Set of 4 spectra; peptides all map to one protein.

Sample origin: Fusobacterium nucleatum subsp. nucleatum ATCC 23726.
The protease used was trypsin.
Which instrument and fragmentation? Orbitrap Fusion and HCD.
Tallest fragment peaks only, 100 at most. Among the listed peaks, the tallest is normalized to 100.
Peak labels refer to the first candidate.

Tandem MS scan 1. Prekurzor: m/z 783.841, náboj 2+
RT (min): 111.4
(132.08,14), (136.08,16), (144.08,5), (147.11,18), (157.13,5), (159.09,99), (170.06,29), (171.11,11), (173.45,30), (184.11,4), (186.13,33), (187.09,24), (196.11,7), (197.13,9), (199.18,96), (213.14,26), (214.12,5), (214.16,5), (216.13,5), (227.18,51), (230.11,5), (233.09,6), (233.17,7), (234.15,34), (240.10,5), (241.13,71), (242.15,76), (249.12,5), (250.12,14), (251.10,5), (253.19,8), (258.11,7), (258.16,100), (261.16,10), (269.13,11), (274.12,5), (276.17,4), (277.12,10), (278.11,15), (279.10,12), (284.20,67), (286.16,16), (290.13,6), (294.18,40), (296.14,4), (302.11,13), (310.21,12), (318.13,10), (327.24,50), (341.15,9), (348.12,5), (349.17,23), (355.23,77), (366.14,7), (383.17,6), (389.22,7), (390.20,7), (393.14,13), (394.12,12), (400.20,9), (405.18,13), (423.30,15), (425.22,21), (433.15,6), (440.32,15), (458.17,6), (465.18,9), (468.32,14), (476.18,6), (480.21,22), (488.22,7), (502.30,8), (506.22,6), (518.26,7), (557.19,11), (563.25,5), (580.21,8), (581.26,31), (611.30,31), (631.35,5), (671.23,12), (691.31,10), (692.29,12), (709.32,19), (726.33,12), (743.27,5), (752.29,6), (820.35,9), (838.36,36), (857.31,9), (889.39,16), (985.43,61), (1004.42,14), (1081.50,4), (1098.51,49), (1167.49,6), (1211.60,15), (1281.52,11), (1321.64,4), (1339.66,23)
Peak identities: imm. Y at 136.08, y1 at 147.11, imm. W at 159.09, a2 at 258.16, y2-H2O at 276.17, b2 at 286.16, y2 at 294.18, b3-NH3 at 383.17, NYD internal at 393.14, DYD internal at 394.12, b3 at 400.20, y3 at 425.22, DWM internal at 433.15, YDW internal at 465.18, YDYD internal at 557.19, DYDW internal at 580.21, y4 at 611.30, y5 at 726.33, y6 at 889.39, y7 at 1004.42, y8 at 1167.49, y9 at 1281.52
Possible identities: {"WVNYDYDWMFK": "very high"}
Apparently also in the isolation window: ILGAILFEQTMDSK (2+, m/z 783.42): b2 at 227.18, y2 at 234.15, b3 at 284.20, y3 at 349.17, b4 at 355.23, b5 at 468.32, y4 at 480.21, y5 at 581.26, y6 at 709.32, y7 at 838.36, y8 at 985.43, y9 at 1098.51, y10 at 1211.60, y12 at 1339.66

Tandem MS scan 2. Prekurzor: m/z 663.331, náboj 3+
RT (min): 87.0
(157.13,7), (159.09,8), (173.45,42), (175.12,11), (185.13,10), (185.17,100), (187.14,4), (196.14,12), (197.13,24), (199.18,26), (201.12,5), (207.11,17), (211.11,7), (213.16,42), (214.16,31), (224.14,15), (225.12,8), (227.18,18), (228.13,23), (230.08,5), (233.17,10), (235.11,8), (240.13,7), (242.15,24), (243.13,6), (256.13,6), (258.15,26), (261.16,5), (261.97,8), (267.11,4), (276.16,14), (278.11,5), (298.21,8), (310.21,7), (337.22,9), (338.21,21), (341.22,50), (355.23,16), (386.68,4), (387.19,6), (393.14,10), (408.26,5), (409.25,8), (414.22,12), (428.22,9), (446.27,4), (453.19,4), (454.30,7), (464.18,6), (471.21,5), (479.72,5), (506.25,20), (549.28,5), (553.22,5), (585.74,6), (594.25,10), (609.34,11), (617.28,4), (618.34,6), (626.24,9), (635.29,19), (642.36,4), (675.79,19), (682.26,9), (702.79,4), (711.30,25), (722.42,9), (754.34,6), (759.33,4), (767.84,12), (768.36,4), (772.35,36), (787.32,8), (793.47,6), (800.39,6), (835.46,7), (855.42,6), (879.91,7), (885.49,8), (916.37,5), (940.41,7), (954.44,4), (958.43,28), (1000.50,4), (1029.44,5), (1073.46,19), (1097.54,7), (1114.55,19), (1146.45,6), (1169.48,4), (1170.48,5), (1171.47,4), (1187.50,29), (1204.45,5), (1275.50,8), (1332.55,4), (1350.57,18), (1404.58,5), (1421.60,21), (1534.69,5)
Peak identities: IA-CO internal at 157.13, imm. W at 159.09, IA internal at 185.13, a2 at 185.17, LI-CO internal at 199.18, AY-CO internal at 207.11, b2 at 213.16, QL-CO internal at 214.16, LI internal at 227.18, VQ internal at 228.13, ND internal at 230.08, AY internal at 235.11, QL internal at 242.15, y2-H2O at 258.15, HE internal at 267.11, y2 at 276.16, YN internal at 278.11, LIA internal at 298.21, b3 at 341.22, QLI internal at 355.23, y6++ at 386.68, y3-H2O at 387.19, YND internal at 393.14, WHE internal at 453.19, b4 at 454.30, AYND internal at 464.18, y7-NH3++ at 471.21, y7++ at 479.72, y4 at 506.25, NDWH internal at 553.22, y9-NH3++ at 585.74, y9++ at 594.25, y5-H2O at 617.28, y5 at 635.29, y10++ at 675.79, y11-NH3++ at 702.79, y11++ at 711.30, y6-H2O at 754.34, y12-NH3++ at 759.33, y12++ at 767.84, y6 at 772.35, y14-NH3++ at 879.91, y7-H2O at 940.41, y7 at 958.43, y8 at 1073.46, y9-H2O at 1169.48, y9-H2O isotope at 1170.48, y9 at 1187.50, y10-H2O at 1332.55, y10 at 1350.57, y11-NH3 at 1404.58, y11 at 1421.60, y12 at 1534.69
Possible identities: {"LVQLIAYNDWHETEEK": "very high"}

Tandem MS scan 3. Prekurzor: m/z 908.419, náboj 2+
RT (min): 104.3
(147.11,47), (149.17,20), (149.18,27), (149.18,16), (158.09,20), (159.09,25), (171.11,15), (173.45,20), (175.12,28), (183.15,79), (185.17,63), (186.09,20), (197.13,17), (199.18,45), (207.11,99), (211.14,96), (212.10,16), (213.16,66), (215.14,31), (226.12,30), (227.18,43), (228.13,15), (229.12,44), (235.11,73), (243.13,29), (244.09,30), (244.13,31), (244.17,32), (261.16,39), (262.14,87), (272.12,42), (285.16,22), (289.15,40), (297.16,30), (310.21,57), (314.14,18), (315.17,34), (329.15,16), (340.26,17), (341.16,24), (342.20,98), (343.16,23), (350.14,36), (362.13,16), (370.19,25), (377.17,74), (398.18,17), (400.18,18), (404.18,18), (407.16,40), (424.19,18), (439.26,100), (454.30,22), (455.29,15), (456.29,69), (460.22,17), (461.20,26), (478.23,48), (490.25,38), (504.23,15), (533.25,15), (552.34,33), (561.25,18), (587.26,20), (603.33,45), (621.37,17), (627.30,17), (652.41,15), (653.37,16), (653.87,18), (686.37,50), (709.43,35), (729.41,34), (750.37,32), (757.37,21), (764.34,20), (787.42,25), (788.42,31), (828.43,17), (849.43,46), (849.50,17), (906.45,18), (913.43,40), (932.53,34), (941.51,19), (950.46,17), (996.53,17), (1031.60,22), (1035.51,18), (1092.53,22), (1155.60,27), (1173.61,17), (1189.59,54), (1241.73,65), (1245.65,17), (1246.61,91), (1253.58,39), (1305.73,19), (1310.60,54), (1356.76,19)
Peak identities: y1 at 147.11, imm. W at 159.09, a2 at 207.11, GPG internal at 212.10, b2 at 235.11, ADG internal at 244.09, y2-H2O at 244.13, y2 at 262.14, DGV internal at 272.12, DGVG internal at 329.15, PGW internal at 341.16, LID internal at 342.20, ADGV internal at 343.16, b3 at 350.14, y3 at 377.17, GPGW internal at 398.18, b4 at 407.16, YM(ox)L internal at 424.19, y4 at 490.25, PGWY internal at 504.23, y5 at 603.33, y10++ at 627.30, y6-CH4SO at 686.37, y6 at 750.37, PGWYM(ox)L internal at 764.34, y7-CH4SO at 849.43, y7 at 913.43, y8-CH4SO at 1035.51, y9-CH4SO at 1092.53, y10-CH4SO at 1189.59, y11-CH4SO at 1246.61, y10 at 1253.58, y11 at 1310.60
Possible identities: {"YADGVGPGWYM(ox)LIDDK": "very high"}

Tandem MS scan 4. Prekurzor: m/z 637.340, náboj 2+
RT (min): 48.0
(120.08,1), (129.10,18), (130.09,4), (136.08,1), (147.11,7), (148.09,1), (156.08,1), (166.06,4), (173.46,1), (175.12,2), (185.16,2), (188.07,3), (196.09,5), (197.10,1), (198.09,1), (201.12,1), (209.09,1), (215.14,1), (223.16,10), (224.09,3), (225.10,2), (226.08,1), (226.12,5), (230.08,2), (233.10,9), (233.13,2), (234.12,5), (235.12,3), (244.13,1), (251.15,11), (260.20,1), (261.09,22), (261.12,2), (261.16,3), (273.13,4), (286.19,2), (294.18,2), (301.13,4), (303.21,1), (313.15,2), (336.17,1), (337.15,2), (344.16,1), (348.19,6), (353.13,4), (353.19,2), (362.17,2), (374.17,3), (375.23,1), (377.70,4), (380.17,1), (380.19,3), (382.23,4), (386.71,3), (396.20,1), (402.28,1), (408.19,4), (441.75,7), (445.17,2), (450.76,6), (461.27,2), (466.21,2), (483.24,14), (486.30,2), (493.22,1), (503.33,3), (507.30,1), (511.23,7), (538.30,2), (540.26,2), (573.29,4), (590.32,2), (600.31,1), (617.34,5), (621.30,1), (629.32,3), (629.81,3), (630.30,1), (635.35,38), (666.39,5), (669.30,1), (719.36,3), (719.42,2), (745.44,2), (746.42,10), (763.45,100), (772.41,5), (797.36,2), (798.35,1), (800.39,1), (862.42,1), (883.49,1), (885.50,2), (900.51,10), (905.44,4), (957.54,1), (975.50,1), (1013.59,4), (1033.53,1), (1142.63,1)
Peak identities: y1-H2O at 129.10, y1-NH3 at 130.09, imm. Y at 136.08, y1 at 147.11, TV internal at 201.12, LH-CO internal at 223.16, a2 at 233.10, PY-CO internal at 233.13, HP internal at 235.12, LH internal at 251.15, b2 at 261.09, PY internal at 261.12, y2-NH3 at 286.19, y2 at 303.21, PYT-H2O internal at 344.16, PYT internal at 362.17, b3 at 374.17, ELH internal at 380.19, y6++ at 382.23, y3 at 402.28, y7-H2O++ at 441.75, y7++ at 450.76, a4 at 483.24, y4-NH3 at 486.30, b4-H2O at 493.22, y4 at 503.33, y8++ at 507.30, b4 at 511.23, PYTVR internal at 617.34, y5 at 666.39, y6-H2O at 745.44, y6-NH3 at 746.42, y6 at 763.45, y7 at 900.51, y8 at 1013.59, y9 at 1142.63
Possible identities: {"MELHPYTVRK": "very high"}

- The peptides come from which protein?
  glycerophosphodiester phosphodiesterase (glpQ, D5REY0).

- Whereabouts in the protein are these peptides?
  LVQLIAYNDWHETEEK (226-241), WVNYDYDWMFK (247-257), YADGVGPGWYMLIDDK (267-282), MELHPYTVRK (303-312).

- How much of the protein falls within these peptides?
  15%, that is 53 of 357 residues.